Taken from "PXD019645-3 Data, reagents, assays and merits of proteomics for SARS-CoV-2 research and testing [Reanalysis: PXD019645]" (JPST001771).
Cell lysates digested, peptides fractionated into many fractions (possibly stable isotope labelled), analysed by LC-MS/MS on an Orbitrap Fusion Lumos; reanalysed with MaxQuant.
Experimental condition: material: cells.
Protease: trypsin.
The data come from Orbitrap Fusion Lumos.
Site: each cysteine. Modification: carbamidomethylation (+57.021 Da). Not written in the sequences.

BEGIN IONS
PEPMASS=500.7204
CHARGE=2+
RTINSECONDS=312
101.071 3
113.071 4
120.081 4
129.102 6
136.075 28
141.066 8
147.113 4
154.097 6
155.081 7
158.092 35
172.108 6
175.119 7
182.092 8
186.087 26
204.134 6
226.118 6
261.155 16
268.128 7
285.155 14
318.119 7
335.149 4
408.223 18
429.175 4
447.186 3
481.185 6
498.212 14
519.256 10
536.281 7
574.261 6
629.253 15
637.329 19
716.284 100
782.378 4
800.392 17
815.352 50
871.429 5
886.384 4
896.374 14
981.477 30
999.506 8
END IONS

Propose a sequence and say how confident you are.
NAVSMYCR
Chance of being right: 99%

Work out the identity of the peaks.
{"y1": 175.119, "y2": 335.149, "y3": 498.212, "y4": 629.253, "y5": 716.284, "y6": 815.352, "y7": 886.384, "b2": 186.087, "b3": 285.155, "y2-NH3": 318.119, "y3-NH3": 481.185, "b3-NH3": 268.128, "a2": 158.092, "Imm-Y": 136.075}

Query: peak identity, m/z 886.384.
The ion y7 accounts for m/z 886.384: the last 7 residues (AVSMYCR), charge 1+.